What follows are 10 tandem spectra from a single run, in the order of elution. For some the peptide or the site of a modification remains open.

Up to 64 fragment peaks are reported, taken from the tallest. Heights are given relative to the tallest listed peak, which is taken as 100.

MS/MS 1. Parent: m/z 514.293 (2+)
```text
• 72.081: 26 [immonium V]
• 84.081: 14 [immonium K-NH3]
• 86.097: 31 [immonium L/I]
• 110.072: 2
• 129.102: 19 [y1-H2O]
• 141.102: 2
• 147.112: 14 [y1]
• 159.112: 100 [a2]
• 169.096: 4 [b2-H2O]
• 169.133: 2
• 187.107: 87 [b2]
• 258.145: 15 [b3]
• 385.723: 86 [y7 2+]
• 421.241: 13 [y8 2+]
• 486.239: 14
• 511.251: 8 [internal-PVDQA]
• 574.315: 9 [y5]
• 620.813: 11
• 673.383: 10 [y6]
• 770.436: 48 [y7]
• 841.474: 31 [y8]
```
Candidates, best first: {"SVAPVDQAIK": "99%"}
Formula: C45H78N12O15 | Stretches of unproven order: S1-V2, D6-I9

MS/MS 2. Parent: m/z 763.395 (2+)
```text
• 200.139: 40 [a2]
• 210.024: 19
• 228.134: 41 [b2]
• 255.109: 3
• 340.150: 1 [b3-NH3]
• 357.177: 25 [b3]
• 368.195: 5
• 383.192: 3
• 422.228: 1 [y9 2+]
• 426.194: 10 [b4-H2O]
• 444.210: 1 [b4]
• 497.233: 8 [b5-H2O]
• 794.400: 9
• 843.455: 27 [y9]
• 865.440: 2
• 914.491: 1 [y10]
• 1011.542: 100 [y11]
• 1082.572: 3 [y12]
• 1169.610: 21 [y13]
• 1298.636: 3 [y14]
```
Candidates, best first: {"NLESAPAPETAGAVAK": "90%"}
Formula: C65H108N18O24 | Stretches of unproven order: N1-L2, P8-K16

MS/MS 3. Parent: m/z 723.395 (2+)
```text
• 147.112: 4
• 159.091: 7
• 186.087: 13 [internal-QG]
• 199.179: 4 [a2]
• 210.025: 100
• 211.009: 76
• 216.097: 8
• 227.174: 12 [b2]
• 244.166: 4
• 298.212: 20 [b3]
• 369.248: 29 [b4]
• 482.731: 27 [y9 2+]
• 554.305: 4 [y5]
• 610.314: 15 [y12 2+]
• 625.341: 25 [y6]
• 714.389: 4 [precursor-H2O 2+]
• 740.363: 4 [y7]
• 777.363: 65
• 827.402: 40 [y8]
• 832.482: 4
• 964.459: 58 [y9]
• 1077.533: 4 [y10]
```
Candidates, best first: {"LLAALHSDAPQGPR": "99%"}
Formula: C63H104N20O19 | Stretches of unproven order: P10-R14

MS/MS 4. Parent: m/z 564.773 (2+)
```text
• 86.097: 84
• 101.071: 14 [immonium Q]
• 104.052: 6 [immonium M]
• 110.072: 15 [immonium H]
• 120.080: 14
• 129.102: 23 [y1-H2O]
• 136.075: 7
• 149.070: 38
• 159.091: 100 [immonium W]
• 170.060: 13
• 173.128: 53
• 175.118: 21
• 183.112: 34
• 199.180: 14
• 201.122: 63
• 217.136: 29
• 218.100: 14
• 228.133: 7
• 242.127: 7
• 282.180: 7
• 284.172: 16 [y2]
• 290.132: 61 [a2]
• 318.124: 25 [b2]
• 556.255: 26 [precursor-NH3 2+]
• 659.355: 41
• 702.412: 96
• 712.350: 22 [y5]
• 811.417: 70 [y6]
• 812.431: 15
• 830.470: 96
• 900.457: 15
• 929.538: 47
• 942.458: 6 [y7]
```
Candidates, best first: {"WMVNWQHK": "98%"}
Formula: C53H73N15O11S | Stretches of unproven order: N4-Q6, H7-K8

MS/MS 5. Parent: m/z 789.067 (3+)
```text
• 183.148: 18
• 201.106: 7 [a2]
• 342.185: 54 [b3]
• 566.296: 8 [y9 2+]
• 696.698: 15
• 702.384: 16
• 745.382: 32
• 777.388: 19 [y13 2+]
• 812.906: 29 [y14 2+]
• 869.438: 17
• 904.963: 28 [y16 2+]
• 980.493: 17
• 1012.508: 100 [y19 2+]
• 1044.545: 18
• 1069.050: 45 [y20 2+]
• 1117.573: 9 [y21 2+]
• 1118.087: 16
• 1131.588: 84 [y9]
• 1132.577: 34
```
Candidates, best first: {"MPLGSAALAGTTYPIDRELTC[Carbamidomethyl]K": "90%"}
Formula: C102H169N27O33S2 | Stretches of unproven order: G4-A6, A7-L8, G10-Y13, P14-K22

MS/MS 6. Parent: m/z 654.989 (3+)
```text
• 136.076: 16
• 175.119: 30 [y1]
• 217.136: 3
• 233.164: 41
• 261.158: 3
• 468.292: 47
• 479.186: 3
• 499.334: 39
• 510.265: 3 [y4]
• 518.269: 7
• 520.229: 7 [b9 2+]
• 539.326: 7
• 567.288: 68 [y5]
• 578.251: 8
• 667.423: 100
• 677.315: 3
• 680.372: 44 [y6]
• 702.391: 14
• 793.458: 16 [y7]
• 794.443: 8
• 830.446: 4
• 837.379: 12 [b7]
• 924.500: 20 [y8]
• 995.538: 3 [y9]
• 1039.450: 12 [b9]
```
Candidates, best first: {"QHLSNEQMAMLIGTSFR": "99%"}
Formula: C83H135N25O26S2 | Stretches of unproven order: Q1-Q7, T14-F16

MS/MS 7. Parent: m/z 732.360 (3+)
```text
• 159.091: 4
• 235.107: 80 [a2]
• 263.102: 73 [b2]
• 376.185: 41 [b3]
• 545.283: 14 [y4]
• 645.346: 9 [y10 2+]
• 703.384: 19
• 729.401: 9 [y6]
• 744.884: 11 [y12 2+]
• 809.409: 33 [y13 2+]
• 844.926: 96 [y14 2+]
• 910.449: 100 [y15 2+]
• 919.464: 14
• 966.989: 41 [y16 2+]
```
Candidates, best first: {"DFLMAEQAFRQEALLC[Carbamidomethyl]PR": "75%", "DFIMAEQAFRQEALLC[Carbamidomethyl]PR": "10%"}

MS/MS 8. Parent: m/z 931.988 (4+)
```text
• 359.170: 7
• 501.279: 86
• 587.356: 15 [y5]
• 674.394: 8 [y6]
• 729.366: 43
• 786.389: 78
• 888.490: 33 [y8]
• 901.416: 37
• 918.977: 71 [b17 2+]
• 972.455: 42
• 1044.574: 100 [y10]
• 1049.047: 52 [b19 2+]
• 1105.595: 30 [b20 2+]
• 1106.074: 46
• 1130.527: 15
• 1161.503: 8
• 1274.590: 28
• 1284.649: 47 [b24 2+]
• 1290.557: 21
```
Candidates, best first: {"ITVNADHSLNVPDHPIIPYIEGDGIGVDVSPVMIK": "60%"}

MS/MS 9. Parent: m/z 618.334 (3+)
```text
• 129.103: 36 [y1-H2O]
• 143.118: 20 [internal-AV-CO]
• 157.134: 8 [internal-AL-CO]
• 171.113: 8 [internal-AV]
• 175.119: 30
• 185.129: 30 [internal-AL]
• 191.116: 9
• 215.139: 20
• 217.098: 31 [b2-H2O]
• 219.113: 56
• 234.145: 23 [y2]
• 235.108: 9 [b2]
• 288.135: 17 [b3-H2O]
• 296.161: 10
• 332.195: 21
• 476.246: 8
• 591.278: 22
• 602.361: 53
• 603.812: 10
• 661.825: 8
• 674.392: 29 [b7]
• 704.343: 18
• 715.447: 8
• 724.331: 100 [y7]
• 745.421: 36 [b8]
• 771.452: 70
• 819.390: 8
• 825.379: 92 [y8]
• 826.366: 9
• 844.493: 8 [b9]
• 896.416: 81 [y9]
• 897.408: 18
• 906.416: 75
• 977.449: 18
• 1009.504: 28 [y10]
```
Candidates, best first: {"FSALALAAVLATGC[Carbamidomethyl]SSVSK": "90%"}
Formula: C81H137N21O26S | Stretches of unproven order: F1-S2, A3-A7, G13-V17, S18-K19
Probable co-eluting peptide: ELAAFAQFASDLDEATR (3+), giving 175.119 is y1 | 476.246 is y4 | 591.278 is y5 | 819.390 is y7 | 906.416 is y8 | 977.449 is y9

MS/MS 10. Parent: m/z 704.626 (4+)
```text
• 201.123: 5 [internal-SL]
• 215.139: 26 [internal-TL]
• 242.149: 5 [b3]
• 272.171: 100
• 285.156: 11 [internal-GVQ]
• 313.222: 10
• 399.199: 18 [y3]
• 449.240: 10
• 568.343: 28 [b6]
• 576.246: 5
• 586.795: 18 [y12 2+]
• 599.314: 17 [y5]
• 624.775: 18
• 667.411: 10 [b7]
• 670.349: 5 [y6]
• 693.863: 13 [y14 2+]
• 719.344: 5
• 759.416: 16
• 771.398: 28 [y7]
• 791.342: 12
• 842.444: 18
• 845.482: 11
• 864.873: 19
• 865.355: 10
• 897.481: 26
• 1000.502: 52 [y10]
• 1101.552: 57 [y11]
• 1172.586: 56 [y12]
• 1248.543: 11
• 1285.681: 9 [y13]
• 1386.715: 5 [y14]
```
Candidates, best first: {"ALGVQVVGASAFDTLTLATGTATASLHDK": "90%"}
Formula: C123H203N33O42 | Stretches of unproven order: A1-G3, V4-V6, G8-L15, G20-A22, S25-L26, H27-K29

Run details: Material from Pseudomonas putida KT2440 was analysed. The study asks how loss of the tRNA pseudouridine synthases TruA or RluA changes the proteome of Pseudomonas putida, in relation to an elevated mutation frequency. Wild-type, truA deletion and rluA deletion strains were grown in three independent cultures each to mid-log phase and compared by label-free whole-cell proteomics. The sample: strain: PaW85 (KT2440 isogenic); material: whole cells; genotype: wild type; medium: M9 glucose + casamino acids; time: mid-log phase. Protease for the digest: trypsin. Mass spectrometer: LTQ Orbitrap XL.